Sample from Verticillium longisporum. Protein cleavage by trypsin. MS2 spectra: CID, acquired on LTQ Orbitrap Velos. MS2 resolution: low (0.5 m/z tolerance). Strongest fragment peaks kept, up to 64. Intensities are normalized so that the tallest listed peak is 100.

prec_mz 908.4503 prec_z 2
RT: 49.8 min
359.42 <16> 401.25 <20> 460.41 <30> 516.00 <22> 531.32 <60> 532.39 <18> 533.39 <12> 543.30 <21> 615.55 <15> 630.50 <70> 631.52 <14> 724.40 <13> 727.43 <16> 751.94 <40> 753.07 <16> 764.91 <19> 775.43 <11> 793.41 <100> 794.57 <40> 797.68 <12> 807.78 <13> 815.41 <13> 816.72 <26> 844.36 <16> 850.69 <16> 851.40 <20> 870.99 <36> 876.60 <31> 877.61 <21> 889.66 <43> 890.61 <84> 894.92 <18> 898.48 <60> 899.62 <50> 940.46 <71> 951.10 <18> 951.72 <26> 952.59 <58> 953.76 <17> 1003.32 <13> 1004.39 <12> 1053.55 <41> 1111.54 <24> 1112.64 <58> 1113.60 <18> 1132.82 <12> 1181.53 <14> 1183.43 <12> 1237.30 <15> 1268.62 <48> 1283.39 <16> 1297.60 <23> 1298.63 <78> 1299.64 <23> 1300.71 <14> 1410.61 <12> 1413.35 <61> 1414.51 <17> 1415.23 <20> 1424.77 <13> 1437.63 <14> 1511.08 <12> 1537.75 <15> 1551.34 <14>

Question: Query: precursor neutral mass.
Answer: Mass (neutral) 1814.886 Da, computed as (m/z − 1.00728) × 2.

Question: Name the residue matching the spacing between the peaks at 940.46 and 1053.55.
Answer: The difference is 113.09, which corresponds to leucine or isoleucine (L/I), residue mass 113.08.

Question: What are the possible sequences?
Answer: ALESFSQLFYSHTTGK (0.99)

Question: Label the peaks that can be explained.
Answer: 401.25 (b4), 543.30 (y5), 630.50 (y6), 631.52 (y6 13C), 751.94 (y13^2), 775.43 (y7-H2O), 793.41 (y7), 794.57 (y7 13C), 876.60 (b8), 877.61 (b8 13C), 940.46 (y8), 1053.55 (y9), 1181.53 (y10), 1268.62 (y11), 1410.61 (b12)

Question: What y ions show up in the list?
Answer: y5, y6, y7, y8, y9, y10, y11 and y13.

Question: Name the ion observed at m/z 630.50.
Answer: That peak, m/z 630.50, is y6: the last 6 residues (SHTTGK), charge 1+.

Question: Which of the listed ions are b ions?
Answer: b4, b8 and b12.